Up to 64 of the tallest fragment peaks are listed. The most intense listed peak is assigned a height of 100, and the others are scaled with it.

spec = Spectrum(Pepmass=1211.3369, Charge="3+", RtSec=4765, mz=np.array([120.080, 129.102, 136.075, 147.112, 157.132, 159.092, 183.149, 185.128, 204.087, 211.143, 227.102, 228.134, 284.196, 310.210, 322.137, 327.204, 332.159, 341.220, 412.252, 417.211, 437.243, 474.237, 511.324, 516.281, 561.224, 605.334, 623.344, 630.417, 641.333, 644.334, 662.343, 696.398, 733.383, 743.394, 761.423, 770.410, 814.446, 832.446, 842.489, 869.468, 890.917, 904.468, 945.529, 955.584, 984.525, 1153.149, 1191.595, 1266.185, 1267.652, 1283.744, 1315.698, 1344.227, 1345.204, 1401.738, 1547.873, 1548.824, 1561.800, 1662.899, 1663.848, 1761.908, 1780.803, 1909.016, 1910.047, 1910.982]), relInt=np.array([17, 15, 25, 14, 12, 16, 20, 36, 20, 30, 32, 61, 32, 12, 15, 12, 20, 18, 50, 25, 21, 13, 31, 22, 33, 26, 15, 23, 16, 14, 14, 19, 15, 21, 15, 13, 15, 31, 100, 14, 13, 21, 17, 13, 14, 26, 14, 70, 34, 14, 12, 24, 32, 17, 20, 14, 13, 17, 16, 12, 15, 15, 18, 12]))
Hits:
* ALVQVSYAIGVPEPLSVFVDTYGTGLIPDKEILK [0.99]
PTMs: none
Precursor mass error: +2.4 ppm
Share of listed intensity explained: 60%
Cleavages seen: 18 of 33
Neutral mass: 3630.989 Da
Peak identities: imm(F) (120.08), y1-H2O (129.10), imm(Y) (136.08), y1 (147.11), a2 (157.13), internal-PL-CO (183.15), b2 (185.13), internal-PL (211.14), internal-PE (227.10), internal-VQ (228.13), b3 (284.20), internal-SYA (322.14), internal-VQV (327.20), internal-LVQ (341.22), b4 (412.25), b5 (511.32), y5 (630.42), b7-H2O (743.39), b7 (761.42), b8-H2O (814.45), b8 (832.45), y7 (842.49), b9 (945.53), y8 (955.58), y21++ (1153.15), y23++ (1266.19), y12 (1283.74), y24++ (1315.70), y25++ (1344.23), y14 (1547.87), y15 (1662.90), y17 (1909.02)

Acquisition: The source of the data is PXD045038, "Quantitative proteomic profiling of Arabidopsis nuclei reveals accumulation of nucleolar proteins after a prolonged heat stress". Sample from Arabidopsis thaliana. The study asks how heat stress changes the nuclear proteome of Arabidopsis seedlings. Nuclei were isolated from 15-day-old Col-0 seedlings at 22 °C, after 37 °C for 4 h or 24 h, and after 24 h recovery at 22 °C, with three biological replicates each, and analysed by label-free quantification. The proteins were cleaved with trypsin. The instrument in this experiment was Q Exactive Plus.